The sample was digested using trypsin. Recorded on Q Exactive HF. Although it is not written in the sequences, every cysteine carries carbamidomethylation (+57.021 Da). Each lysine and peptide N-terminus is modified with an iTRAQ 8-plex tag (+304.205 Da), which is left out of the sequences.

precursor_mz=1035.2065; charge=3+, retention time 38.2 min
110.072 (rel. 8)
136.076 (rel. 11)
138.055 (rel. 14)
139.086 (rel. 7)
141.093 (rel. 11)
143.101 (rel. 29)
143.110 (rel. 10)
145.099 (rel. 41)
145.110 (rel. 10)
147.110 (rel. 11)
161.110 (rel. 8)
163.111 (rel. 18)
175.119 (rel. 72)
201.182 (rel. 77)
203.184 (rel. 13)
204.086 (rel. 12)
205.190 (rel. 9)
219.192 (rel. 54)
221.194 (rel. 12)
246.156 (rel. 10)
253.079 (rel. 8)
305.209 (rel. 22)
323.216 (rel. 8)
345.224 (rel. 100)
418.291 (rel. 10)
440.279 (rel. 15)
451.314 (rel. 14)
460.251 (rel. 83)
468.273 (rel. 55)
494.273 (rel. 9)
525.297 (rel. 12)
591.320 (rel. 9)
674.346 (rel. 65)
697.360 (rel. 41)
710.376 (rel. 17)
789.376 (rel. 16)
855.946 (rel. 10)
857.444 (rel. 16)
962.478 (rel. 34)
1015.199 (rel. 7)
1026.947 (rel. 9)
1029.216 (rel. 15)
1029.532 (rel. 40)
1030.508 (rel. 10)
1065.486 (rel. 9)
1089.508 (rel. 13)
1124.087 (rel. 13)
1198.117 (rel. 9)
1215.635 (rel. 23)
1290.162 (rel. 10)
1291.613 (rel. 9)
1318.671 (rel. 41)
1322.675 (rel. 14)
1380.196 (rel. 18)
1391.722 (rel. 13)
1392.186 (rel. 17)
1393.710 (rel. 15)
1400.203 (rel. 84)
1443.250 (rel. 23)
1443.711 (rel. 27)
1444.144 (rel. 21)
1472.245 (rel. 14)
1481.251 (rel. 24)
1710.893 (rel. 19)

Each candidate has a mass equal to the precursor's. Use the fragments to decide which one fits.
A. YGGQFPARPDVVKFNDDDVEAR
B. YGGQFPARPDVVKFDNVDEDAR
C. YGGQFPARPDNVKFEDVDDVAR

Candidate C: YGGQFPARPDNVKFEDVDDVAR.

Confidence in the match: near certain, 99%
Annotated peaks: Y immonium 136.076; y1 175.119; y2 246.156; y3 345.224; a1 440.279; y4 460.251; b1 468.273; b2 525.297; b8++ 591.320; y6 674.346; b10++ 697.360; b4 710.376; y7 789.376; y12++ 855.946; b5 857.444; prec-NH3+++ 1029.532; y9 1065.486; y17++ 1124.087; b16++ 1215.635; y20++ 1290.162; y21++ 1318.671; b18++ 1322.675; b19++ 1380.196; b10 1393.710; y12 1710.893